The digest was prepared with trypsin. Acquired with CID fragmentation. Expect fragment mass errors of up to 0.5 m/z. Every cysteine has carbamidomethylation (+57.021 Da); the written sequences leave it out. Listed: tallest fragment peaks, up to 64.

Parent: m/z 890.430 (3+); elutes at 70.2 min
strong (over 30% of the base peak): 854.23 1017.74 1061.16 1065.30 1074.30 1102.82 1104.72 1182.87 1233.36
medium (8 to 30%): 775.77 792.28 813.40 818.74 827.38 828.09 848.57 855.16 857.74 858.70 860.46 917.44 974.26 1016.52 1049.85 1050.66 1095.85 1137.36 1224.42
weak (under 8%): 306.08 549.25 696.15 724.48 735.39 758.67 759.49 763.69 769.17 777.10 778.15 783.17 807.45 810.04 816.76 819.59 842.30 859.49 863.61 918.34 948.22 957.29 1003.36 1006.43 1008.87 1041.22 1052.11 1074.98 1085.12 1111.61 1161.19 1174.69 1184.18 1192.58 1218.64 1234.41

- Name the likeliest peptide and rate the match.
  FSNISPENHISLTNVVGHSLGCTW, 99%

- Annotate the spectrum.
  306.08: y2 | 549.25: b5 | 813.40: y15-H2O 2+ | 818.74: b15-H2O 2+ | 827.38: b15 2+ | 860.46: y7 | 917.44: y8 | 918.34: y8 M+1 | 948.22: y17 2+ | 974.26: b18 2+ | 1016.52: y9 | 1017.74: b19 2+ | 1061.16: y19 2+ | 1065.30: b20-H2O 2+ | 1074.30: b20 2+ | 1095.85: y20-H2O 2+ | 1102.82: b21 2+ | 1104.72: y20 2+ | 1161.19: y21 2+ | 1182.87: b22 2+ | 1224.42: b23-H2O 2+ | 1233.36: b23 2+

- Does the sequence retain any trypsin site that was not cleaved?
  There are none.

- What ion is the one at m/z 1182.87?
  The peak at m/z 1182.87 is b22 2+: the first 22 residues (FSNISPENHISLTNVVGHSLGC), charge 2+.

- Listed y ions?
  y2, y7, y8, y9, y17, y19, y20 and y21.